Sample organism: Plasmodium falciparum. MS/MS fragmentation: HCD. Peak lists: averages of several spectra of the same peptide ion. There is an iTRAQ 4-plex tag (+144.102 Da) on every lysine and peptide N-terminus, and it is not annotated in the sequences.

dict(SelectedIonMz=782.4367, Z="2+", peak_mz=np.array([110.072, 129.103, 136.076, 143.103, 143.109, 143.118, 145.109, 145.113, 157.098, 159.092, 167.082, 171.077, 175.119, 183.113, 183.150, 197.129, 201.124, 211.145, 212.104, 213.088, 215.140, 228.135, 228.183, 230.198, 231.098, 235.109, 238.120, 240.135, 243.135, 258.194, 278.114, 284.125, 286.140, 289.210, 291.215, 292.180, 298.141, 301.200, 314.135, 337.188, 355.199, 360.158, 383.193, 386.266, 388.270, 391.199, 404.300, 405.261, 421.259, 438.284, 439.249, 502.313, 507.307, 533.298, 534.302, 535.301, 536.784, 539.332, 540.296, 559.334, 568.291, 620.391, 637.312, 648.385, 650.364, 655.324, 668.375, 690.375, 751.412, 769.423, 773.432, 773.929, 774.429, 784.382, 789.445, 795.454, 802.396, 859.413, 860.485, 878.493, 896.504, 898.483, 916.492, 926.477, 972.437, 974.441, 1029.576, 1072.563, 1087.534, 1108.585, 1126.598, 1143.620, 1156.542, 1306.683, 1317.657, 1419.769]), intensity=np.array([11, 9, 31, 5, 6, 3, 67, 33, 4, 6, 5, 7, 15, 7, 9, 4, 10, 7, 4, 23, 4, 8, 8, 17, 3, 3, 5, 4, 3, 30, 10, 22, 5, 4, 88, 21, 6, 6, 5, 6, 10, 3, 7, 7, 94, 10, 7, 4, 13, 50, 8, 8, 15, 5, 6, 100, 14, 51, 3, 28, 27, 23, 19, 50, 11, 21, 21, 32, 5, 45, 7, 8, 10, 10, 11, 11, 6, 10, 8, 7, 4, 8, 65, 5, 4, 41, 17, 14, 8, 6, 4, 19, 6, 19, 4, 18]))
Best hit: LYNIFTETFK [very high]
Modified residues: only the fixed ones | Chemical formula: C70[13C]6H114N14[15N]2O19 | Matched intensity: 55%
Fragment assignments: 291.22 [y1], 438.28 [y2], 539.33 [y3], 668.38 [y4], 769.42 [y5], 916.49 [y6], 1029.58 [y7], 1143.62 [y8], 1306.68 [y9], 258.19 [b1], 421.26 [b2], 535.30 [b3], 648.39 [b4], 795.45 [b5], 896.50 [b6], 1126.60 [b8], 650.36 [y4-H2O], 751.41 [y5-H2O], 898.48 [y6-H2O], 878.49 [b6-H2O], 1108.59 [b8-H2O], 230.20 [a1], 507.31 [a3], 620.39 [a4], 773.43 [precursor-H2O++], 773.93 [precursor-NH3++], 213.09 [int TE-H2O], 228.14 [int NI], 231.10 [int TE], 278.11 [int YN], 391.20 [int YNI], 136.08 [Imm-Y], 145.11 [whole tag], 774.43 [precursor-NH3++ iso1]